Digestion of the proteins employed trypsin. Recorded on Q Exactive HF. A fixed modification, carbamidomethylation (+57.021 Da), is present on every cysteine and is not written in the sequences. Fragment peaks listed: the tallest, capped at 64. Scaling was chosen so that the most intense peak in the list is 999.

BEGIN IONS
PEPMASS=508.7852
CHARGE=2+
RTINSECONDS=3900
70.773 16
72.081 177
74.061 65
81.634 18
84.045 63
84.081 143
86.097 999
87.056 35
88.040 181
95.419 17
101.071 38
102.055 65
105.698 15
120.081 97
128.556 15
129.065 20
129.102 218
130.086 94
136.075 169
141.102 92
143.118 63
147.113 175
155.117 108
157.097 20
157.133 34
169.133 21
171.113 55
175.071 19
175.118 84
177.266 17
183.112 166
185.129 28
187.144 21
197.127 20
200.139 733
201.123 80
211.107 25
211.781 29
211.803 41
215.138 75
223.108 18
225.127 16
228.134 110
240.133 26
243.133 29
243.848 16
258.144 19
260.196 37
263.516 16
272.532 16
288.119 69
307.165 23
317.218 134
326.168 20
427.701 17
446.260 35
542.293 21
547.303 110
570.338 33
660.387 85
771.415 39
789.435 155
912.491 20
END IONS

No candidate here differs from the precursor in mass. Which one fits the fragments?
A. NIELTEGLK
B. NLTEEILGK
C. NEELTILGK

NIELTEGLK (A). b and y ions with a match: 8 for A, 4 for B and 2 for C.

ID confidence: near certain, 99%
Peak annotations: immonium T = 74.06; immonium E-H2O = 84.05; immonium K-NH3 = 84.08; immonium L/I = 86.10; a1 = 87.06; immonium E = 102.06; y1-H2O = 129.10; y1-NH3 = 130.09; GL-CO internal = 143.12; y1 = 147.11; GL internal = 171.11; LT-CO internal = 187.14; LT-H2O internal = 197.13; a2 = 200.14; b2-NH3 = 211.11; LT internal = 215.14; b2 = 228.13; IE internal = 243.13; y2 = 260.20; TEG internal = 288.12; y3 = 317.22; y4 = 446.26; y5 = 547.30; y6 = 660.39; y7 = 789.44